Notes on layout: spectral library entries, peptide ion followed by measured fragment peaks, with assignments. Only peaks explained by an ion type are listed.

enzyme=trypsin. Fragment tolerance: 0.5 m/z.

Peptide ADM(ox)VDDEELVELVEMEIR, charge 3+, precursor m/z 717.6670
288.35 24.5 (y2+)
417.35 32.3 (y3+)
548.32 67.2 (y4+ or b5+)
567.46 29.9 (b10++)
631.73 17.3 (b11++)
677.32 93.0 (y5+)
678.38 29.8 (y5+ isotope)
688.53 77.6 (b12++)
738.06 82.5 (b13++)
776.44 68.2 (y6+)
777.36 21.5 (y6+ isotope)
792.44 23.0 (b7+)
802.50 55.8 (y13++ or b14++)
868.01 41.8 (b15++)
889.54 19.2 (y7+)
921.41 21.1 (b8+)
932.49 81.9 (b16++)
989.15 100.0 (b17++)
1018.59 22.6 (y8+)
1034.45 44.0 (b9+)
1035.34 18.4 (b9+ isotope)
1133.58 47.9 (b10+)
1134.51 21.8 (b10+ isotope)
1262.53 46.5 (b11+)
1263.54 38.1 (b11+ isotope)
Confidence: confident, 99%